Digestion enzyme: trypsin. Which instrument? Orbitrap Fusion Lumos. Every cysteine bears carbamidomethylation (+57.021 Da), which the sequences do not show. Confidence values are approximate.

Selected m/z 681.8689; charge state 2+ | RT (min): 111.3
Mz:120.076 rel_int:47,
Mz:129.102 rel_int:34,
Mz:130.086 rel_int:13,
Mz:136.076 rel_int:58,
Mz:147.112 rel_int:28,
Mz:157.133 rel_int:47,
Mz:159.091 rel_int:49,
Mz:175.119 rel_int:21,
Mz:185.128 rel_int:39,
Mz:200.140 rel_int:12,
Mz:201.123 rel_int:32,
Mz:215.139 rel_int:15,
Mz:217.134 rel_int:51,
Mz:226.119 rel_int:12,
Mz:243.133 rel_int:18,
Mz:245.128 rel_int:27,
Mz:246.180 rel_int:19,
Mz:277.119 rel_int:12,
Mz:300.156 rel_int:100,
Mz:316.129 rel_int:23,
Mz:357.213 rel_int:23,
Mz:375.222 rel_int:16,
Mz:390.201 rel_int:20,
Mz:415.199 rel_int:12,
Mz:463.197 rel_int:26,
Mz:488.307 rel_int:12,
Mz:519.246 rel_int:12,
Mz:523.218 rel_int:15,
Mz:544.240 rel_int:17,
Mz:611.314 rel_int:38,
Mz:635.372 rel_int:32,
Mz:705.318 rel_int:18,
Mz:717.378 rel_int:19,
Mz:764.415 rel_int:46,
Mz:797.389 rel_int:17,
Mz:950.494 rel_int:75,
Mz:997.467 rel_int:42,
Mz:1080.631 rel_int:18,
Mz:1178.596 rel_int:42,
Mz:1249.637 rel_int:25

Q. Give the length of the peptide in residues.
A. Number of residues: 11.

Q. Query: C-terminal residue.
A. That is lysine (K).

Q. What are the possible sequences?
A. LADLWEFIEVK
Estimated confidence: 0.99

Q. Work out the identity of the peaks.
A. y1 147.11 | y2 246.18 | y3 375.22 | y4 488.31 | y5 635.37 | y6 764.42 | y7 950.49 | y9 1178.60 | y10 1249.64 | b2 185.13 | b3 300.16 | y1-H2O 129.10 | y1-NH3 130.09 | y3-H2O 357.21 | a2 157.13 | IE-CO internal 215.14 | IE internal 243.13 | EF internal 277.12 | WE internal 316.13 | EFI internal 390.20 | WEF internal 463.20 | EFIE internal 519.25 | DLWE internal 544.24 | imm W 159.09

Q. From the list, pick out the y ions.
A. y1, y2, y3, y4, y5, y6, y7, y9 and y10.

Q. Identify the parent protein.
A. AAA+ ATPase domain-containing protein (g.40553, A0A1B6F8M3, Cuerna arida), residues 1114 to 1124; it is shared, with other genes numbering 1.